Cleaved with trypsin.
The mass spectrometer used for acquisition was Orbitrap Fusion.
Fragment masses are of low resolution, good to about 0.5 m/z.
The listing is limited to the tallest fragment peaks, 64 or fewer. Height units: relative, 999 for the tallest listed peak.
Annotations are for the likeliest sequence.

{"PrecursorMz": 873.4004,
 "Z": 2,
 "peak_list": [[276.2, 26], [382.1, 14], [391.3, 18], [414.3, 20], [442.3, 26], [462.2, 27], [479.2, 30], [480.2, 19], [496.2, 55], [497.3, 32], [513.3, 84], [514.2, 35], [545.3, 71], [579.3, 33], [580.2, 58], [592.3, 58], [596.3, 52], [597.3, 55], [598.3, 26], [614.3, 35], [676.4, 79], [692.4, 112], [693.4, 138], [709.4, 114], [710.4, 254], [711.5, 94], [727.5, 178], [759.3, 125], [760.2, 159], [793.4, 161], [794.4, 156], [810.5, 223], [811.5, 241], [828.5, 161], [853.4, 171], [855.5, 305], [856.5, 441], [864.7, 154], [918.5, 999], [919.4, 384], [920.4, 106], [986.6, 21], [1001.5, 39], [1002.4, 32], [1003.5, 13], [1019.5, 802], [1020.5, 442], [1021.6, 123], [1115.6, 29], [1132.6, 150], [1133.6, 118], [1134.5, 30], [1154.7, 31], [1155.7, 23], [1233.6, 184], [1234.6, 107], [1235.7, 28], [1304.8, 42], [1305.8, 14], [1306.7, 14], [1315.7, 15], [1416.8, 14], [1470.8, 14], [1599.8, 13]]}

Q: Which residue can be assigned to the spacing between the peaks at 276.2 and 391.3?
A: Delta = 115.1; match: aspartate (D) (residue mass 115.0).

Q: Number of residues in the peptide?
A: The peptide is 16 residues long.

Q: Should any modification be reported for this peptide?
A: No.

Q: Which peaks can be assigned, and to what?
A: 276.2 = y_2 +EK; 391.3 = y_3 +D; 592.3 = y_5 +SN; 918.5 = y_8 +PND; 1019.5 = y_9 +T; 1132.6 = y_10 +L; 1233.6 = y_11 +T; 1304.8 = y_12 +A; 442.3 = b_4; 513.3 = b_5 +A; 614.3 = b_6 +T; 727.5 = b_7 +L; 828.5 = b_8 +T; 1154.7 = b_11 +PND; 1470.8 = b_14 +SND; 1599.8 = b_15 +E; 1001.5 = y_9-18; 1115.6 = y_10-17; 496.2 = b_5-17; 596.3 = b_6-18; 597.3 = b_6-17; 709.4 = b_7-18; 710.4 = b_7-17; 810.5 = b_8-18; 811.5 = b_8-17; 414.3 = a_4; 864.7 = precursor-18^2; 514.2 = b_5 M+1; 598.3 = b_6-17 M+1; 711.5 = b_7-17 M+1; 919.4 = y_8 M+1; 1020.5 = y_9 M+1; 1133.6 = y_10 M+1; 1155.7 = b_11 M+1; 1234.6 = y_11 M+1; 1305.8 = y_12 M+1

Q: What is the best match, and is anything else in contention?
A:
- VNNNATLTPNDSNDEK (99%)

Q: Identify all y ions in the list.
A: y2, y3, y5, y8, y9, y10, y11 and y12.

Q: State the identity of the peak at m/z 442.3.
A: m/z 442.3: b_4, the first 4 residues (VNNN), charge 1+.

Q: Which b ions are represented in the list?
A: b4, b5, b6, b7, b8, b11, b14 and b15.

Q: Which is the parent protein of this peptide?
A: SWI/SNF chromatin-remodeling complex subunit SWI1 (SWI1, P09547), residues 803 to 818.